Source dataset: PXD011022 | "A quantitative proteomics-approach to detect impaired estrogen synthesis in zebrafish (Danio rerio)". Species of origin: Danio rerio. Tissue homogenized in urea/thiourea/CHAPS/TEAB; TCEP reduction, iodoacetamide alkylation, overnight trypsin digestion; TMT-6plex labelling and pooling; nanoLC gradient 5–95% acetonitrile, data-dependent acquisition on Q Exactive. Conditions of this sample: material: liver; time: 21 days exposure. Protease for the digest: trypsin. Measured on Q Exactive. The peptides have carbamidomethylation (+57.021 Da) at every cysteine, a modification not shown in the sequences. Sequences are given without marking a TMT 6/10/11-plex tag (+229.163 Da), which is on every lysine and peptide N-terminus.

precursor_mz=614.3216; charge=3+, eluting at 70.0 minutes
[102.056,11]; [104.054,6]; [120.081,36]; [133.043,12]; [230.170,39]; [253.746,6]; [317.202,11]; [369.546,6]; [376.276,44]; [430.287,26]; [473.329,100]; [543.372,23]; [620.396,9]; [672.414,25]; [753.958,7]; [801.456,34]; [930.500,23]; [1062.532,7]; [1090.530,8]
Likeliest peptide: SILEEECMFPK (0.99)
Chemical formula: C76[13C]8H135N15[15N]2O24S2
Share of listed intensity explained: 96%
Backbone bonds with an ion: 10 of 10
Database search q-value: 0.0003
Measured neutral mass: 1839.943 Da
Termini: one end was not made by the enzyme
Fragment matches: y_1 = 376.276, y_2 = 473.329, y_3 = 620.396, b_1 = 317.202, b_2 = 430.287, b_3 = 543.372, b_4 = 672.414, b_5 = 801.456, b_6 = 930.500, b_7 = 1090.530, a_7 = 1062.532, imm(E) = 102.056, imm(M) = 104.054, imm(F) = 120.081, imm(C(cam)) = 133.043, intact tag = 230.170